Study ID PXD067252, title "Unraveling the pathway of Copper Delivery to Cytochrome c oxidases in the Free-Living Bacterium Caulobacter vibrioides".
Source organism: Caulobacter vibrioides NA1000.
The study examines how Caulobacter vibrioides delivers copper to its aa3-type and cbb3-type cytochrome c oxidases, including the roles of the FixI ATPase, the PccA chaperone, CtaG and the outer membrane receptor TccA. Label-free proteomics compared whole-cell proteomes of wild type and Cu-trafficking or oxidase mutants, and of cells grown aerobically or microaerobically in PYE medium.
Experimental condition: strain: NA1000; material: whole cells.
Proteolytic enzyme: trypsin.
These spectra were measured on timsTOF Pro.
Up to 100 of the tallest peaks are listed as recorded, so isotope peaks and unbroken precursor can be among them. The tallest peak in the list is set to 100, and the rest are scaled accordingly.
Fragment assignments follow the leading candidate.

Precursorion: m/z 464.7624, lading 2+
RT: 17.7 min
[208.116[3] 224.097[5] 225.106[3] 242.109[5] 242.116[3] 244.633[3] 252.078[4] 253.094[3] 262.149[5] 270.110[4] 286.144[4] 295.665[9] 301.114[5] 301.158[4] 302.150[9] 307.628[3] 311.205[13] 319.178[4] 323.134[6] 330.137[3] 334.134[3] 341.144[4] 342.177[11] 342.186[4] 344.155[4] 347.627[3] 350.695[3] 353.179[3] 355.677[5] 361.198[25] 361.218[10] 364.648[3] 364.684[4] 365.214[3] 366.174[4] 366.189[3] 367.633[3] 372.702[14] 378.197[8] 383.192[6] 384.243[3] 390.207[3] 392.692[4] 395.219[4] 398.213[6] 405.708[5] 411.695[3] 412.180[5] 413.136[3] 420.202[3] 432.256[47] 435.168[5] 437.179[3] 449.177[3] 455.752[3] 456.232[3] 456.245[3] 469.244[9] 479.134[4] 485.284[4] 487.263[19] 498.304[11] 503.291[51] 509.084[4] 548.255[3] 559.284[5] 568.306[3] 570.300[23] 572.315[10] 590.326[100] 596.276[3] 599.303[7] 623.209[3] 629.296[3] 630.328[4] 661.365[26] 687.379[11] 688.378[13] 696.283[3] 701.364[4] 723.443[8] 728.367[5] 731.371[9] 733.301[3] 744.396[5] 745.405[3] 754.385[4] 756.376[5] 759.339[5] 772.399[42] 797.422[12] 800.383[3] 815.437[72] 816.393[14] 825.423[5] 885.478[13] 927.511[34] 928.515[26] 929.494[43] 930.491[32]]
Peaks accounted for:
y2 262.15
y6++ 295.67
y3 361.22
y8++ 372.70
y4 432.26
p-H2O++ 455.75
p-NH3++ 456.25
y5-H2O 485.28
y5 503.29
b7 568.31
y6-H2O 572.32
y6 590.33
y7 661.37
y8 744.40
y8 13C 745.41
y9-H2O 797.42
y9 815.44
p 928.52
Rank 1: LAT[Dehydrated]ASAAVSR - 90%
Molecular formula: C39H69N13O13 | Theoretical neutral mass: 927.5138 Da | Error: -3.8 ppm | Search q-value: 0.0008 | Source protein: MarR-family transcriptional regulator (CCNA_02270, A0A0H3C9E7) | Location: 30-39